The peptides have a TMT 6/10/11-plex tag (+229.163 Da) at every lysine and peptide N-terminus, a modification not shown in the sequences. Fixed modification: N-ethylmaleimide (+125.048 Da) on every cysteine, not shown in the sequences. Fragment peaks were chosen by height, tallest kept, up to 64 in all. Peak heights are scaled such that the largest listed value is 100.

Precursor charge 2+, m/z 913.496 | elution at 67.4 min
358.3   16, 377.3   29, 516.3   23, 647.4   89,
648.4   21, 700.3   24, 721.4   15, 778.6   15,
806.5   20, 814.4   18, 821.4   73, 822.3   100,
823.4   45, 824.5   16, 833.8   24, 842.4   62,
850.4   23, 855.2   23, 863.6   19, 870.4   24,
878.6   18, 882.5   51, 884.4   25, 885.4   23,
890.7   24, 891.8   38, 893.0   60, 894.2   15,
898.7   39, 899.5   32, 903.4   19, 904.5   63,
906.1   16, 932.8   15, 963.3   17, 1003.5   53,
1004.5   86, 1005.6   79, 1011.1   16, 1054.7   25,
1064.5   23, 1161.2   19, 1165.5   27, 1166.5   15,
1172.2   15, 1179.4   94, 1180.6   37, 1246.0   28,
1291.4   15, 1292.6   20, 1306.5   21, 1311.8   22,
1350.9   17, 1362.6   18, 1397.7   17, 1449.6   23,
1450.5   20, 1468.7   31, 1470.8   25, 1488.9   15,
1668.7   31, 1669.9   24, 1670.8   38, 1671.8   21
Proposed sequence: FSGCTLTDGTLK, confident, 99%
PTMs: only the fixed ones
Elemental formula: C75[13C]8H134N16[15N]2O25S
Calculated monoisotopic mass: 1824.9697 Da
Explained intensity: 25%
Protein match: Vacuolar protein sorting-associated protein 53 homolog (Vps53, Q8CCB4)
Location: 362-373
Organism: Mus musculus
Neutral mass: 1824.977 Da
Order not fixed by the main ion series: G3-T5, G9-K12
Fragment matches: b8 (1179.4) | y4 (647.4) | precursor-H2O++ (904.5) | b8 iso1 (1180.6) | b1 (377.3) | b5 (850.4) | b7 (1064.5) | y11 (1449.6) | y4 iso1 (648.4) | y11 iso1 (1450.5) | y6 (863.6) | y10 (1362.6) | b6 (963.3) | y1-H2O (358.3) | a4 (721.4)

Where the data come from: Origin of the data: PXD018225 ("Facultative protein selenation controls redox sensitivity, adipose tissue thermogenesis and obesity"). The material is from Mus musculus. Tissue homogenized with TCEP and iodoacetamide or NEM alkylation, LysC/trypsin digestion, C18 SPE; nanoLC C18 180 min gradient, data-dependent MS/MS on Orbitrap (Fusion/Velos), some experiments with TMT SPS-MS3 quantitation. The proteins underwent trypsin digestion. The fragmentation method was CID, and the measurements were made on LTQ Orbitrap Velos. Fragment m/z values are accurate only to about 0.5.